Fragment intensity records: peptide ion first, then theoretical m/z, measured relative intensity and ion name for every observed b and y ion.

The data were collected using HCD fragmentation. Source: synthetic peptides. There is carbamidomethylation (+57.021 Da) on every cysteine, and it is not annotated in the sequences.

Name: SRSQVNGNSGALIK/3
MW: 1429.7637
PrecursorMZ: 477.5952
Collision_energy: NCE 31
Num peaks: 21
147.113 26 y1
230.119 7 b4^2
244.140 5 b2
260.197 13 y2
279.653 1 b5^2
294.689 3 y6^2
331.172 7 b3
365.186 6 b7^2
373.281 12 y3
444.318 8 y4
459.231 100 b4
501.340 26 y5
558.299 35 b5
586.294 1 b12^2
588.372 36 y6
672.342 14 b6
702.414 11 y7
729.364 13 b7
759.436 25 y8
843.407 3 b8
873.479 14 y9

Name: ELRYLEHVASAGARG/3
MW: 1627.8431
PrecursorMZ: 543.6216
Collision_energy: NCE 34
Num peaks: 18
243.134 1 b2
360.199 7 y4
399.235 2 b3
402.716 1 b6^2
413.220 6 y9^2
431.236 9 y5
471.246 63 b7^2
518.268 38 y6
520.780 10 b8^2
556.298 4 b9^2
562.298 2 b4
589.305 100 y7
599.814 1 b10^2
675.382 10 b5
688.374 30 y8
804.425 62 b6
825.433 3 y9
941.484 16 b7

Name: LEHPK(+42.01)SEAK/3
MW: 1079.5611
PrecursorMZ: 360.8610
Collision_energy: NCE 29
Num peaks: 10
147.113 28 y1
218.150 29 y2
351.195 28 y6^2
380.193 15 b3
419.725 8 y7^2
434.225 19 y4
484.246 26 y8^2
604.330 15 y5
647.351 3 b5
701.383 100 y6